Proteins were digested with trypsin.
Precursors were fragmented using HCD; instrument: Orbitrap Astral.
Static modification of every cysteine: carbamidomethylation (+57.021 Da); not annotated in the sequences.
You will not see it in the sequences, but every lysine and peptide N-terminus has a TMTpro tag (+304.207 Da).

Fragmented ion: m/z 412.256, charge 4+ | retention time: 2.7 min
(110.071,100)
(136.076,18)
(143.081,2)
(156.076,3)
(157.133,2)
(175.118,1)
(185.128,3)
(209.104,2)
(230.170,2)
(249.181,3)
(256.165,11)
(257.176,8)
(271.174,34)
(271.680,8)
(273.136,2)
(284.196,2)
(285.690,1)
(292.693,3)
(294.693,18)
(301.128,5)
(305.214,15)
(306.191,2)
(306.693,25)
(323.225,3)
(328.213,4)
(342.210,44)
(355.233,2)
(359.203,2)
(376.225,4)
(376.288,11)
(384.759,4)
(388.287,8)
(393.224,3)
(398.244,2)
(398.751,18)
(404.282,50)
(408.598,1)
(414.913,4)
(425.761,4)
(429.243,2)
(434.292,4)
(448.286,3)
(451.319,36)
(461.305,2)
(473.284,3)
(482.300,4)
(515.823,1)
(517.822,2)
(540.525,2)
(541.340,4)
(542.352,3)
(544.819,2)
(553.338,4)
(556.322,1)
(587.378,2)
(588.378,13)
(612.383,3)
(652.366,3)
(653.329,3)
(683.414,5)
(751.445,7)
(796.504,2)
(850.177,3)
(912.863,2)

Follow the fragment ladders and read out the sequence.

In neutral form, the 4+ precursor at m/z 412.256 has a mass of 1644.995 Da.

For the y series, read from the C-terminus and start from water plus a proton (19.018):
y1 451.319: +432.301 = K(+304.21)
y2 588.378: +137.059 = H
y3 751.445: +163.067 = Y
How far from the last y ion to MH+? 894.56 = residues left unassigned

Starting from a proton (1.007), the b series reads from the N-terminus:
b1 404.282: +403.275 = V with the terminal +304.21
b2 541.340: +137.058 = H
b3 612.383: +71.043 = A
b4 683.414: +71.031 = A
b5 796.504: +113.090 = L/I

From b 796.504, y 751.445 and the neutral mass: 99.06 = V

The matching sequence is VHAALVYHK, which has a calculated mass of 1644.996 Da. These steps cannot tell L from I.

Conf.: firm
Fragment matches: 110.07 -> imm. H, 136.08 -> imm. Y, 143.08 -> int AA, 157.13 -> int AL-CO, 185.13 -> int AL, 209.10 -> int HA, 256.17 -> int AAL, 271.17 -> b2 2+, 273.14 -> int YH-CO, 284.20 -> int ALV, 294.69 -> y2 2+, 301.13 -> int YH, 305.21 -> cleaved tag, 306.69 -> b3 2+, 342.21 -> b4 2+, 355.23 -> int AALV, 376.23 -> y3 2+, 376.29 -> a1, 393.22 -> int HAAL, 398.75 -> b5 2+, 404.28 -> b1, 414.91 -> y8 3+, 425.76 -> y4 2+, 434.29 -> y1-NH3, 448.29 -> b6 2+, 451.32 -> y1, 482.30 -> y5 2+, 517.82 -> y6 2+, 541.34 -> b2, 544.82 -> y7-NH3 2+, 553.34 -> y7 2+, 588.38 -> y2, 612.38 -> b3, 683.41 -> b4, 751.45 -> y3, 796.50 -> b5